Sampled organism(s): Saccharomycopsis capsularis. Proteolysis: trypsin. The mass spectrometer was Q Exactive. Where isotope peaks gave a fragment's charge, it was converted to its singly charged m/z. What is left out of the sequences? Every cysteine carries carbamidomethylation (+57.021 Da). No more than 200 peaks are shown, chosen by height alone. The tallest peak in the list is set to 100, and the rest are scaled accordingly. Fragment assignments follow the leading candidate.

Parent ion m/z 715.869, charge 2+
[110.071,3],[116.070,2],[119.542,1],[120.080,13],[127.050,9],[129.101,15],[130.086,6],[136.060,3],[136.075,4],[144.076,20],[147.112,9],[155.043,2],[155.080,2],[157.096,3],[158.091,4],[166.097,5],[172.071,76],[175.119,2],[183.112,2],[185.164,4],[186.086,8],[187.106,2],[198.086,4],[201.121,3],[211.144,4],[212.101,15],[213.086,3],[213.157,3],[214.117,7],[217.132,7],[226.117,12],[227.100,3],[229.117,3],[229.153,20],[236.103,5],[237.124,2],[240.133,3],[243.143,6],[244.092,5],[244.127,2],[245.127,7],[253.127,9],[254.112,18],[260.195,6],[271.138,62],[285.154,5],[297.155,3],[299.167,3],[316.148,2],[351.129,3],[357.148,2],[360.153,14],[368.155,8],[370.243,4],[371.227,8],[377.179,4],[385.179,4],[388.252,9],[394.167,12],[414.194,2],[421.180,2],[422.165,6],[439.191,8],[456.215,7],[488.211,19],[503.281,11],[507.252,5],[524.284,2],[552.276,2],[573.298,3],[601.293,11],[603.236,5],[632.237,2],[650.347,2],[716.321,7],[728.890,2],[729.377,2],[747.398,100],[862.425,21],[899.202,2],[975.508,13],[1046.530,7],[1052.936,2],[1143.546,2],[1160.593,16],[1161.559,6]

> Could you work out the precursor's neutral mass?
Taking the proton mass 1.00728 off the m/z and then multiplying by 2 gives 1429.723 Da.

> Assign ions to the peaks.
  747.40 y(6)
  172.07 b(2)
  271.14 b(3)
  862.43 y(7)
  144.08 a(2)
  488.21 internal-PFDQ
  254.11 b(3)-NH3
  1160.59 y(10)
  129.10 y(1)-H2O
  360.15 internal-DPF
  120.08 imm F
  975.51 y(8)
  503.28 y(4)
  601.29 internal-PFDQI
  147.11 y(1)
  253.13 b(3)-H2O
  388.25 y(3)
  368.16 b(4)-NH3
  371.23 y(3)-NH3
  439.19 b(5)-NH3
  186.09 internal-NA
  214.12 internal-VN
  217.13 internal-PF-CO
  456.22 b(5)
  245.13 internal-PF
  130.09 y(1)-NH3
  243.14 a(3)
  260.20 y(2)
  244.09 internal-DQ
  285.15 internal-VNA
  158.09 internal-NA-CO
  385.18 b(4)
  370.24 y(3)-H2O
  299.17 internal-NAL
  213.09 internal-DP
  201.12 internal-LD-CO
  229.12 internal-LD
  157.10 internal-GV
  414.19 internal-NALD
  650.35 y(5)
  552.28 b(6)-NH3
  155.04 b(2)-NH3

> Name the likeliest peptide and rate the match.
{"NGVNALDPFDQIK": "almost certain, 99%"}

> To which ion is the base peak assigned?
The m/z 747.398 peak is y(6), meaning the last 6 residues (PFDQIK), charge 1+.